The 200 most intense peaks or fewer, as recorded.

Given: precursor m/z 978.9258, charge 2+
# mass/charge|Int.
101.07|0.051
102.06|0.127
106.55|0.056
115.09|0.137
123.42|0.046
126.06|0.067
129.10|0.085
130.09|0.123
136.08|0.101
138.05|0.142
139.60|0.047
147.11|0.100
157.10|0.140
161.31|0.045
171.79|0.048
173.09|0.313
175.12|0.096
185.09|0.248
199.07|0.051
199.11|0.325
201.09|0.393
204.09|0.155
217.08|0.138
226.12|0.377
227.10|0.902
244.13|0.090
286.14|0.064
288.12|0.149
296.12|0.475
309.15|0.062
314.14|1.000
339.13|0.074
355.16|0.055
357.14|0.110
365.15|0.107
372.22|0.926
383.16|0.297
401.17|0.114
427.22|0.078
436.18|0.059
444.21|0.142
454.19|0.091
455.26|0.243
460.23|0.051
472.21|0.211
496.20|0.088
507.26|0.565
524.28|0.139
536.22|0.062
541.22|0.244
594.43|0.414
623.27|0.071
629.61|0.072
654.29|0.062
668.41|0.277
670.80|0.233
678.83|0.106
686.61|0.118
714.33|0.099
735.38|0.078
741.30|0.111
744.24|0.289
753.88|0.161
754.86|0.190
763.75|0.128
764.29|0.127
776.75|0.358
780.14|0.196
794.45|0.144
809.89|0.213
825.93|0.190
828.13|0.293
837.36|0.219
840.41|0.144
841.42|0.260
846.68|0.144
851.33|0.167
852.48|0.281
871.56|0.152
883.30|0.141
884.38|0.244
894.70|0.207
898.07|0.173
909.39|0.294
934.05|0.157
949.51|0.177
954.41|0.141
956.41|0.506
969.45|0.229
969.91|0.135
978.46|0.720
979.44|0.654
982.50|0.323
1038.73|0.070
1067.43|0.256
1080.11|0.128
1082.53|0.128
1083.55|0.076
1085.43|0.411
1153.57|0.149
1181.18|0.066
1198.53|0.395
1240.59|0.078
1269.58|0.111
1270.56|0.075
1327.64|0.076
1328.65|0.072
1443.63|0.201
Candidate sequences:
  AESPESSAIESTQST[+79.9663]PQK [0.90]
  AESPESSAIESTQS[+79.9663]TPQK [0.10]
Mods: phosphorylation on T15
Molecular formula: C76H126N21O37P
Bonds covered: 9 of 17
Source protein: Sister chromatid cohesion protein PDS5 homolog B (PDS5B, Q9NTI5)
Protein positions: 1356-1373
Precursor neutral mass: 1955.837 Da
Order not fixed by the main ion series: A1-E2, P4-E5, S11-T15, P16-Q17
Peaks accounted for (best match): 147.11 is y1+; 372.22 is y3+; 956.41 is y8+; 1085.43 is y9+; 1198.53 is y10+; 1269.58 is y11+; 1443.63 is y13+; 201.09 is b2+; 288.12 is b3+; 129.10 is y1-H2O+; 130.09 is y1-NH3+; 455.26 is y4-H3PO4+; 1067.43 is y9-H2O+; 496.20 is b5-H2O+; 741.30 is b8-H2O+; 173.09 is a2+; 969.91 is prec-H2O++; 296.12 is int ESP-H2O; 314.14 is int ESP; 401.17 is int SPES; 472.21 is int PESSA; 101.07 is immonium Q; 102.06 is immonium E

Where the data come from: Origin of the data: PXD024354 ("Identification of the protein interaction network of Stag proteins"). organism=Homo sapiens. Sample conditions: strain: HCT116 RAD21-mAID-mClover OsTIR1; material: chromatin-bound protein immunoprecipitate. The protein sample was treated with trypsin for digestion. Spectra were acquired on Q Exactive. Processing: isotope clusters collapsed and converted to charge 1; other peaks left as measured.